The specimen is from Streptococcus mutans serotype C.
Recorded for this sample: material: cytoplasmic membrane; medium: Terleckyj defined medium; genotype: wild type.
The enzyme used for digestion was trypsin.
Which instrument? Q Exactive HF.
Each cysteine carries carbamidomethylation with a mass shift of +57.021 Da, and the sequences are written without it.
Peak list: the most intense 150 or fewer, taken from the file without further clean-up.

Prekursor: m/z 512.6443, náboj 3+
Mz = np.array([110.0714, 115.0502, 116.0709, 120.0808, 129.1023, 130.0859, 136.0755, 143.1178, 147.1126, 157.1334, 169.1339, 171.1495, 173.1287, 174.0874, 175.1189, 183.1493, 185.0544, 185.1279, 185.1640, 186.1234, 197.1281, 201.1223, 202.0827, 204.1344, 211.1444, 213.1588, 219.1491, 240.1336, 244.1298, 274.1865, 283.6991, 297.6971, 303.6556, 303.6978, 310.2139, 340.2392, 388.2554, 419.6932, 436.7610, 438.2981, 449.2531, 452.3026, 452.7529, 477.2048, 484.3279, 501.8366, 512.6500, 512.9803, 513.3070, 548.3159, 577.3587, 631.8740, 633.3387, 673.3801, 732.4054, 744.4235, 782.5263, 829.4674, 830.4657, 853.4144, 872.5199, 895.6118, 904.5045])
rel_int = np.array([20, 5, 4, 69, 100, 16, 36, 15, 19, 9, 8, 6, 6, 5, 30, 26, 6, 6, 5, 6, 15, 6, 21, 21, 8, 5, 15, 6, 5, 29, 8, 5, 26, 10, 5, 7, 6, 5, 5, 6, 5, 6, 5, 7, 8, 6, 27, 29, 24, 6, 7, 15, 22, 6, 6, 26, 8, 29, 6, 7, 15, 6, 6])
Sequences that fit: {"RRPAILPVVMEVR": 0.99}
Mods: none | Elemental formula: C68H122N22O16S | Theoretical neutral mass: 1534.9130 Da | Precursor mass error: -1.2 ppm | Share of listed intensity explained: 18% | Bond coverage: 7 of 12 | Taxon: Streptococcus mutans | Measured neutral mass: 1534.911 Da
Peak labels:
  175.1189 y1
  274.1865 y2
  829.4674 y7
  633.3387 y5
  631.8740 b11^2
  577.3587 b5-NH3
  501.8366 b9^2
  732.4054 y6
  452.3026 b8^2
  830.4657 y7 M+1
  297.6971 b5^2